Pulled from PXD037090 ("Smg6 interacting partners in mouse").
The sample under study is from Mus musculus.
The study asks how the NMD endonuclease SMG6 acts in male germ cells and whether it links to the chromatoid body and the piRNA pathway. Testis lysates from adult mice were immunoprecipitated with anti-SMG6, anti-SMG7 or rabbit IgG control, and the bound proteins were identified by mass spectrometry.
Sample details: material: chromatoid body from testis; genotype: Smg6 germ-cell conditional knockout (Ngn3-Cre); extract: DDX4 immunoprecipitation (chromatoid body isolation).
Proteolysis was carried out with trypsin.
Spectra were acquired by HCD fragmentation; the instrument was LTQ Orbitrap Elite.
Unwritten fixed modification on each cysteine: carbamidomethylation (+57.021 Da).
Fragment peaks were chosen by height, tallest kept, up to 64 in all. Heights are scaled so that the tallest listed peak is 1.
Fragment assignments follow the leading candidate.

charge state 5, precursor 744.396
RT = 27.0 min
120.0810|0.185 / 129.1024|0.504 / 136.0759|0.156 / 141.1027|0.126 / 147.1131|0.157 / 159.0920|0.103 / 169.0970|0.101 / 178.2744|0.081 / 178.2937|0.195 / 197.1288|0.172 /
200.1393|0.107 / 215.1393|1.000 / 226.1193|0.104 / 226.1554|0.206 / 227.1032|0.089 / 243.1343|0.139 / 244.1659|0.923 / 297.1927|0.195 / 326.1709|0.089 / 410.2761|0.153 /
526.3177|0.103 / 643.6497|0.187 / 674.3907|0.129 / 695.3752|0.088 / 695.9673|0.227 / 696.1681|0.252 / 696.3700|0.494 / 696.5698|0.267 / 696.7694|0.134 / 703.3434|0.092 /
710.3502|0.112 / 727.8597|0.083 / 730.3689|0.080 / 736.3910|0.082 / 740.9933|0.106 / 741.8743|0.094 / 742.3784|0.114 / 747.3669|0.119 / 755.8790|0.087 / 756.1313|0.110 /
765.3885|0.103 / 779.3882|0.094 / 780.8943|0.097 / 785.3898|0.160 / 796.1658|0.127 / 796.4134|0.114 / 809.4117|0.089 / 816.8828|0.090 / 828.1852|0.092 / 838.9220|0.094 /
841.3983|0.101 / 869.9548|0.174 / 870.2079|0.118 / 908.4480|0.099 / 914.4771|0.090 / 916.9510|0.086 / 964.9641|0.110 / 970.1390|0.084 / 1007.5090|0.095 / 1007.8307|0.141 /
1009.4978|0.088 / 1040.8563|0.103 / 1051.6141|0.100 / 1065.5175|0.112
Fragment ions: {"a2": 215.1393, "y2": 244.1659, "y1-H2O": 129.1024, "y30⁵⁺+2i": 696.3700, "y30⁵⁺+3i": 696.5698, "y30⁵⁺+i": 696.1681, "y30⁵⁺": 695.9673, "y2-H2O": 226.1554, "int(PAK)": 297.1927, "immonium F": 120.0810, "b13-H2O²⁺": 785.3898, "y1": 147.1131, "int(IPAK)": 410.2761, "b2": 243.1343, "y12²⁺": 674.3907, "p-NH3⁵⁺": 740.9933, "y9²⁺": 526.3177}
Assignment: EIPAKIIFEDDRCLAFHDISPQAPTHFLVIPK
Reliability: 0.60
Could also be: none
Observed mass: 3716.944 Da